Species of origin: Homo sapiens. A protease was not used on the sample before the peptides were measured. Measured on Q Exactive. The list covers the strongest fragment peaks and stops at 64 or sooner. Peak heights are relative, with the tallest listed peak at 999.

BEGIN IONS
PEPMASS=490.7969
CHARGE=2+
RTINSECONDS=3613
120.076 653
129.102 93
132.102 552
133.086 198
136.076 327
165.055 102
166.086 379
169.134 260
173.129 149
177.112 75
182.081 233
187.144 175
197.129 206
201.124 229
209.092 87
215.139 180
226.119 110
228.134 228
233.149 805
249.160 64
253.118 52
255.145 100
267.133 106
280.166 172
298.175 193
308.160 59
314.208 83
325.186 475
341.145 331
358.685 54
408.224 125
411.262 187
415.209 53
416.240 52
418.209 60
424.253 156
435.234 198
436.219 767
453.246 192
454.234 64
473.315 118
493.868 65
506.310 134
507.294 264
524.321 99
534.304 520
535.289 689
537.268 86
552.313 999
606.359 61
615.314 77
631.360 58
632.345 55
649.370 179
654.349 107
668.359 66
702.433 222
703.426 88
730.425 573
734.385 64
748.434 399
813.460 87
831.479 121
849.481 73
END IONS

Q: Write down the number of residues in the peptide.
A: Number of residues: 9.

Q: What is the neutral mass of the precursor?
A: From (m/z − 1.00728) × 2 we get 979.579 Da.

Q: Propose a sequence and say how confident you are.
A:
1. QPVQVPVTL: confident, 99%

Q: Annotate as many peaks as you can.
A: 132.10 y(1); 169.13 internal PV-CO; 173.13 internal VT-CO; 197.13 internal PV; 201.12 internal VT; 209.09 b(2)-NH3; 215.14 y(2)-H2O; 226.12 b(2); 228.13 internal VQ; 233.15 y(2); 280.17 internal PVT-H2O; 298.18 internal PVT; 308.16 b(3)-NH3; 314.21 y(3)-H2O; 325.19 b(3); 411.26 y(4)-H2O; 424.25 internal PVQV; 435.23 b(4)-H2O; 436.22 b(4)-NH3; 453.25 b(4); 524.32 a(5); 534.30 b(5)-H2O; 535.29 b(5)-NH3; 552.31 b(5); 631.36 b(6)-H2O; 632.35 b(6)-NH3; 649.37 b(6); 730.43 b(7)-H2O; 748.43 b(7); 831.48 b(8)-H2O; 849.48 b(8)

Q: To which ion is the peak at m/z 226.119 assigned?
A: m/z: 226.119 | Ion: b(2) | Description: the first 2 residues (QP), charge 1+

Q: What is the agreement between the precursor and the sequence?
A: By calculation the m/z is 490.7924, which means an error of +9.2 ppm.

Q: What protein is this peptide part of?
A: Recombining binding protein suppressor of hairless (RBPJ, Q06330), residues 420 to 428.